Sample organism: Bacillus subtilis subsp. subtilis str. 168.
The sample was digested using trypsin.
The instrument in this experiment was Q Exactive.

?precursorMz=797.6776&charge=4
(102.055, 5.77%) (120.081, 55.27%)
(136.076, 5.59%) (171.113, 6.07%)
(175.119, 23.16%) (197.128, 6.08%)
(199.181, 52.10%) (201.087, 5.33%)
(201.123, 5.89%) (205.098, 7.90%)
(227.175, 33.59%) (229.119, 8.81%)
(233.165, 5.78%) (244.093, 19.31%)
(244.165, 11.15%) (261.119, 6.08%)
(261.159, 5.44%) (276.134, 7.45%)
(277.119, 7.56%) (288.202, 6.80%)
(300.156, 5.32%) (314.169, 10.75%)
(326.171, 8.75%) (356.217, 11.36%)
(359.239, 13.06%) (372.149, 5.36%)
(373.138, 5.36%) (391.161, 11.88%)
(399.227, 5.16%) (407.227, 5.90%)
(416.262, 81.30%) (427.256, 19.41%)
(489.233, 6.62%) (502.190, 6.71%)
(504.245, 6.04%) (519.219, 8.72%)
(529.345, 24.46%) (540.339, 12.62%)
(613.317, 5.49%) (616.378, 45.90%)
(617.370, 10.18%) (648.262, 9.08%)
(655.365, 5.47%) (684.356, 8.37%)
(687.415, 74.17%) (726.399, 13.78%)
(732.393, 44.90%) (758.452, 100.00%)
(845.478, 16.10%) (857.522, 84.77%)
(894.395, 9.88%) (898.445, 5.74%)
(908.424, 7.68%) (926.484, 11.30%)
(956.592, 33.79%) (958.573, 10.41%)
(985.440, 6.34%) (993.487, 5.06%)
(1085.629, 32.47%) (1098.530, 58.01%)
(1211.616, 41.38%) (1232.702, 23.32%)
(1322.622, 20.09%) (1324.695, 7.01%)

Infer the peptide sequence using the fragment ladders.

The precursor at m/z 797.6776, charge 4+, has a neutral mass of 3186.681 Da.

y ions, from the C-terminus, starting at water plus a proton (19.018):
y1 175.119: +156.101 = R
y2 288.202: +113.083 = L/I
y3 359.239: +71.037 = A
y4 416.262: +57.023 = G
y5 529.345: +113.083 = L/I
y6 616.378: +87.033 = S
y7 687.415: +71.037 = A
y8 758.452: +71.037 = A
y9 857.522: +99.070 = V
y10 956.592: +99.070 = V
y11 1085.629: +129.037 = E
y12 1232.702: +147.073 = F
Last y ion to whole peptide (MH+): 1954.99 = a gap (residues unknown)

b-ion ladder, read starting at the N-terminus, from a single proton (1.007):
b2 227.175: +226.168 = a gap consistent with L/I + L/I
b3 356.217: +129.042 = E
b4 427.256: +71.039 = A
b5 540.339: +113.083 = L/I
b6 655.365: +115.026 = D
b7 726.399: +71.034 = A
b9 926.484: +200.085 = a mass that would fit A + E
b11 1098.530: +172.046 = a mass that would fit D + G
b12 1211.616: +113.086 = L/I
b13 1324.695: +113.079 = L/I

Given the precursor mass, the b ion at 1324.695 and the y ion at 1232.702 break bonds that are 631.30 apart: a gap (residues unknown)

Putting the steps together: <226.168>EALDA<200.085><172.046>LL<631.30>FEVVAASLGALR. This is not a full sequence. Mass does not tell L from I, so L stands for either.

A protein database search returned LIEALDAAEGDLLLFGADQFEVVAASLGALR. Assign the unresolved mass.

226.168 = LI (calculated 226.168)
200.085 = AE (calculated 200.080)
172.046 = GD (calculated 172.048)
631.30 = LFGADQ (calculated 631.297)
Calculated mass 3186.681 Da; observed 3186.681 Da.

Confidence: very high, 99%
Interpreted peaks:
- 175.119: y1
- 288.202: y2
- 359.239: y3
- 416.262: y4
- 529.345: y5
- 616.378: y6
- 687.415: y7
- 758.452: y8
- 857.522: y9
- 956.592: y10
- 1085.629: y11
- 1232.702: y12
- 227.175: b2
- 356.217: b3
- 427.256: b4
- 540.339: b5
- 655.365: b6
- 726.399: b7
- 926.484: b9
- 1098.530: b11
- 1211.616: b12
- 1324.695: b13
- 199.181: a2
- 171.113: int(VA)
- 201.087: int(EA)
- 201.123: int(SL)
- 205.098: int(FG)
- 229.119: int(LD)
- 233.165: int(LF-CO)
- 244.093: int(DQ)
- 261.159: int(LF)
- 276.134: int(QF)
- 277.119: int(FE)
- 300.156: int(ALD)
- 314.169: int(IEA)
- 372.149: int(GADQ)
- 373.138: int(AEGD)
- 391.161: int(DQF)
- 399.227: int(GDLL)
- 504.245: int(QFEV)
- 102.055: immonium E
- 120.081: immonium F